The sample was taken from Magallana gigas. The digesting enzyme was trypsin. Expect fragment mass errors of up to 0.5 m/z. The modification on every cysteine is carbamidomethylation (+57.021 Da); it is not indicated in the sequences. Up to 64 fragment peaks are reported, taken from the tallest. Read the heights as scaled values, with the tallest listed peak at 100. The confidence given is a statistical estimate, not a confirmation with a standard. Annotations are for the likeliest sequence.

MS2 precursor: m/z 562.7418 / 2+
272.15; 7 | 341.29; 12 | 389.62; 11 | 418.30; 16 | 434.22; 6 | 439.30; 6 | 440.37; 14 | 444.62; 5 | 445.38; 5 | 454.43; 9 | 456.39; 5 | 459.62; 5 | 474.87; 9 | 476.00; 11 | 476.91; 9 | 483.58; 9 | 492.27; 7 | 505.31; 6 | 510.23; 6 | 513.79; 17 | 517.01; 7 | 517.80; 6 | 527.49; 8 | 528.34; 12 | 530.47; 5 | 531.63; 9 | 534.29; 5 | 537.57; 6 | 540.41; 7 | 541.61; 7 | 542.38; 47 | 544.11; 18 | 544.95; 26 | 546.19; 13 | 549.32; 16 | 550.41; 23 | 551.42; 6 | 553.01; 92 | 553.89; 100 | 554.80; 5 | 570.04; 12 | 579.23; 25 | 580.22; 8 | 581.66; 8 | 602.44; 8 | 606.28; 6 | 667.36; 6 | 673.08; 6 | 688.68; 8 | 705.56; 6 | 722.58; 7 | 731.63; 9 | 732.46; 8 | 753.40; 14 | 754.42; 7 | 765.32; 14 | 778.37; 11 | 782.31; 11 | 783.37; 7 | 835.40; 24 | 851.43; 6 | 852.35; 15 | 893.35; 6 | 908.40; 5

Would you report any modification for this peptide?
None.

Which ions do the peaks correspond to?
492.27	y4
579.23	y5
765.32	y6
852.35	y7
893.35	b8
835.40	y7-NH3
528.34	b5-H2O
553.89	precursor-H2O(2+)
580.22	y5 isotope

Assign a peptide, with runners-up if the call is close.
1. GTNSWSEMGR - confident

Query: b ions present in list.
b8.

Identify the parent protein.
Copine-3 (CGI_10011897, K1PQ79), residues 398 to 407; it is shared, with other genes numbering 2.

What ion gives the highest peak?
m/z 553.89 represents precursor-H2O(2+), namely the whole peptide after loss of water.